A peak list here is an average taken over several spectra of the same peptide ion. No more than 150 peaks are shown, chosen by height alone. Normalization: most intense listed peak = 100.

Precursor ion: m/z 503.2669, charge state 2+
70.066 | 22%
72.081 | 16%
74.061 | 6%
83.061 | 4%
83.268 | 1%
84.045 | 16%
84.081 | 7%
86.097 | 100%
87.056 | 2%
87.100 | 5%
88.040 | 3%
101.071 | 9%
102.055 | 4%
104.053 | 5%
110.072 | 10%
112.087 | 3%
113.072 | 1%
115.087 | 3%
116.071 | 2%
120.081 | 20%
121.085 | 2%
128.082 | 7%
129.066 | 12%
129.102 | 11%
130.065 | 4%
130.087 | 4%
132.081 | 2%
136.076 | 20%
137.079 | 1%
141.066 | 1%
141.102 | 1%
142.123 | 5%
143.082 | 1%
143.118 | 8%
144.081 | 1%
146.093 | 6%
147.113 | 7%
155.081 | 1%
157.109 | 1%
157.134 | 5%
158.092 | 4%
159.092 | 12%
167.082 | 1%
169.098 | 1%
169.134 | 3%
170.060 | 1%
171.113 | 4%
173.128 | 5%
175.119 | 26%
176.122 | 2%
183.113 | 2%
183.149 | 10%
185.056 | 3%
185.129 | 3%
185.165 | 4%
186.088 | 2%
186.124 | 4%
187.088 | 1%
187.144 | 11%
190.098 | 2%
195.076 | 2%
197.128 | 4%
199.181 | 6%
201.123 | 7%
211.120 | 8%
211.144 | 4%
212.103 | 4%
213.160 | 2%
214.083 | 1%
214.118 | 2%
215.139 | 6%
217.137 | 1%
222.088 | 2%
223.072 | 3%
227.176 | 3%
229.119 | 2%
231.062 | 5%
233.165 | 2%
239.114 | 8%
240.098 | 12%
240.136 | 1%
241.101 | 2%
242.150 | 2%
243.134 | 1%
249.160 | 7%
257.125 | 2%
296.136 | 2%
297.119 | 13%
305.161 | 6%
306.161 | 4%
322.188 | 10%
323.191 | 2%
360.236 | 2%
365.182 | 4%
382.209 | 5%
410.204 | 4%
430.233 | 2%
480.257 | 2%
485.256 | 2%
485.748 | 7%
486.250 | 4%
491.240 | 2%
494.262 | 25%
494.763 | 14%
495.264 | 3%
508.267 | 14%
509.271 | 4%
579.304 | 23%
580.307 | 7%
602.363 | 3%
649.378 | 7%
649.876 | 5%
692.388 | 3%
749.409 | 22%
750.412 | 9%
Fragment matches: 175.119 y1; 322.188 y2; 508.267 y3; 579.304 y4; 692.388 y5; 749.409 y6; 257.125 b2; 157.109 y1-H2O; 158.092 y1-NH3; 305.161 y2-NH3; 491.240 y3-NH3; 239.114 b2-H2O; 240.098 b2-NH3; 296.136 b3-H2O; 297.119 b3-NH3; 410.204 b4-NH3; 480.257 b5-H2O; 101.071 a1; 494.262 prec-H2O²⁺; 143.118 internal GL-CO; 157.134 internal LA-CO; 171.113 internal GL; 185.129 internal LA; 186.088 internal QG; 242.150 internal GLA; 84.045 imm Q-NH3; 86.097 imm L/I; 112.087 imm R-NH3; 120.081 imm F; 159.092 imm W; 87.100 imm L/I M+1; 121.085 imm F M+1; 176.122 y1 M+1; 241.101 b2-NH3 M+1; 323.191 y2 M+1; 494.763 prec-H2O²⁺ M+1; 495.264 prec-H2O²⁺ M+2; 509.271 y3 M+1; 580.307 y4 M+1; 750.412 y6 M+1
Best hit: QQGLAWFR
Match confidence: very strong
Cleavages seen: 6 of 7; Taxon: Escherichia coli; Residues the ladder does not order: none

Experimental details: In terms of species, the sample is from Escherichia coli. Peptides were fragmented with HCD.